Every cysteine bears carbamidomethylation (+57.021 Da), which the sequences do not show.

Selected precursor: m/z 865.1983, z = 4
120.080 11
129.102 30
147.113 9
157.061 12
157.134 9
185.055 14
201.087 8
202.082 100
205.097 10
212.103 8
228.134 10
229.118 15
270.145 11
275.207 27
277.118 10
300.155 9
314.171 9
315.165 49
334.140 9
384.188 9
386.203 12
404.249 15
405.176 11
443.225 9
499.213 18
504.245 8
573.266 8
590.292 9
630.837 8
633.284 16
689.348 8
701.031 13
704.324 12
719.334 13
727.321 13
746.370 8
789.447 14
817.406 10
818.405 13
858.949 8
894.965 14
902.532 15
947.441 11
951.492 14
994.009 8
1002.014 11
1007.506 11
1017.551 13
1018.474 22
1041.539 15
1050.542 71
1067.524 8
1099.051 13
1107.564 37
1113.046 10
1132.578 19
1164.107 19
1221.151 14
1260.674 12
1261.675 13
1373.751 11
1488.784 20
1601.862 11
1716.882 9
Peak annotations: 120.08 -> imm. F, 129.10 -> y1-H2O, 147.11 -> y1, 185.06 -> b2-NH3, 201.09 -> internal EA, 202.08 -> b2, 205.10 -> internal GF, 212.10 -> internal NP, 228.13 -> internal NL, 229.12 -> internal EV, 275.21 -> y2, 277.12 -> internal FE, 300.16 -> internal VEA, 314.17 -> internal EAI, 315.17 -> b3, 334.14 -> internal GFE, 384.19 -> internal PTNA, 386.20 -> b4, 404.25 -> y3, 405.18 -> internal AGFE, 443.23 -> b5, 499.21 -> internal PTNAD, 573.27 -> b6-NH3, 590.29 -> b6, 630.84 -> y11^2, 719.33 -> b7, 789.45 -> y7, 818.41 -> b8, 858.95 -> y15^2, 902.53 -> y8, 947.44 -> b9, 951.49 -> y17^2, 1002.01 -> y18^2, 1017.55 -> y9, 1018.47 -> b10, 1041.54 -> y19-H2O^2, 1050.54 -> y19^2, 1099.05 -> y20-NH3^2, 1107.56 -> y20^2, 1132.58 -> y10, 1164.11 -> y21^2, 1260.67 -> y11, 1261.68 -> y11 13C, 1373.75 -> y12, 1488.78 -> y13, 1601.86 -> y14, 1716.88 -> y15
Suggested sequence: SNLAGFEVEAIINPTNADIDLKDDLGNTLEKK - 99%
Modified residues: none
Precursor error: +0.5 ppm
Cleavages seen: 26 of 31

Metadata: organism=Homo sapiens. Experimental condition: clinical group: histologically normal; time: fetal; material: testis; extract: basic reversed-phase peptide fractionation; method: basic reversed-phase fractionation, LTQ Orbitrap Elite; fraction: 10. Fragmentation was done with HCD.